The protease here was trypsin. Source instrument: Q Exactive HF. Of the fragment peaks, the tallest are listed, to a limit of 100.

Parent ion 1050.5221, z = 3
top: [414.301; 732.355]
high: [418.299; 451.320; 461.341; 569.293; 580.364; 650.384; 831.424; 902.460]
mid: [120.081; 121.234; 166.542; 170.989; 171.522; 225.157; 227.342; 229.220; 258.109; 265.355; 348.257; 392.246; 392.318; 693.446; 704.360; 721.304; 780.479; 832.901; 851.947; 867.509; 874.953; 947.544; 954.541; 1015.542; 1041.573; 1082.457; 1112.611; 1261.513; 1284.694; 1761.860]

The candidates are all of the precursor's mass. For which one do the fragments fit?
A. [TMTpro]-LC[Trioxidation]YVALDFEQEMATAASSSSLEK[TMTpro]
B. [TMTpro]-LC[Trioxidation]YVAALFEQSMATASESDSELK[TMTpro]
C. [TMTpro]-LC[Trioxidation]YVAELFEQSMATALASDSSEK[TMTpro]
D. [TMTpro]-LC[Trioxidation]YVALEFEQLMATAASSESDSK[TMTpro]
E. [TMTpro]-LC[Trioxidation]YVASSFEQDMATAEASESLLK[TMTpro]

Candidate A, [TMTpro]-LC[Trioxidation]YVALDFEQEMATAASSSSLEK[TMTpro].

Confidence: 0.90
Annotation: 451.320 = y1, 580.364 = y2, 693.446 = y3, 780.479 = y4, 867.509 = y5, 954.541 = y6, 1041.573 = y7, 1112.611 = y8, 1284.694 = y10, 418.299 = b1, 569.293 = b2, 732.355 = b3, 831.424 = b4, 902.460 = b5, 1015.542 = b6, 704.360 = a3, 258.109 = int(EQ), 120.081 = immonium F